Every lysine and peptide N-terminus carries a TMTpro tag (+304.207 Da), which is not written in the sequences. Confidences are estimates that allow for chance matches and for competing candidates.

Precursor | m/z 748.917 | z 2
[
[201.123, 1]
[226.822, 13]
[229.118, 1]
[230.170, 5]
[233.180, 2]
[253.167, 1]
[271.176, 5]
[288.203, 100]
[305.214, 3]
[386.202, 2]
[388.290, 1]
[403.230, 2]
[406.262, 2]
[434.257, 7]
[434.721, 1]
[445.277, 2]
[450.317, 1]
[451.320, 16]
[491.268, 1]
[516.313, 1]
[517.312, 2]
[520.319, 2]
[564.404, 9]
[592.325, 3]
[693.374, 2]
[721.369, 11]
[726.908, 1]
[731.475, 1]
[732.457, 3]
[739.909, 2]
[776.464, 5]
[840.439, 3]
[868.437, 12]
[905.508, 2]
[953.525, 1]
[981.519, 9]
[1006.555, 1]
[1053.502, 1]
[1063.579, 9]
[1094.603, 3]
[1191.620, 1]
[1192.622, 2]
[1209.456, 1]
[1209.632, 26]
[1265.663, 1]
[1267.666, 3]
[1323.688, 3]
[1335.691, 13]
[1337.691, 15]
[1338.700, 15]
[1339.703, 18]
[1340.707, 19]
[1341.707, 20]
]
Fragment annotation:
ion	m/z
y2 +IR	288.203
y3 +D	403.230
y4 +L	516.313
y6 +FL	776.464
y7 +E	905.508
y8 +T	1006.555
y9 +G	1063.579
b1 +E	434.257
b3 +GT	592.325
b4 +E	721.369
b5 +F	868.437
b6 +L	981.519
b7 +L	1094.603
b8 +D	1209.632
y2-NH3	271.176
y3-NH3	386.202
b8-H2O	1191.620
a1	406.262
a4	693.374
a5	840.439
a6	953.525
precursor-H2O++	739.909
internal LD-CO	201.123
internal LD	229.118
tag ion	305.214
b8-H2O iso1	1192.622
Interpretation: EGTEFLLDIR (0.99)
Modified residues: only the fixed ones
Theoretical neutral mass: 1495.8207 Da
Explained intensity: 56%
Source protein: Aminomethyltransferase (gcvT, Q6MQ03)
Measured neutral mass: 1495.819 Da

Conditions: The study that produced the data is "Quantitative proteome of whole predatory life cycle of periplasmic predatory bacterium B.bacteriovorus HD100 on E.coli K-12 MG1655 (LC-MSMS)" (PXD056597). Sample species: Bdellovibrio bacteriovorus HD100. Protein digestion was performed with trypsin. Data were collected on Orbitrap Fusion Lumos.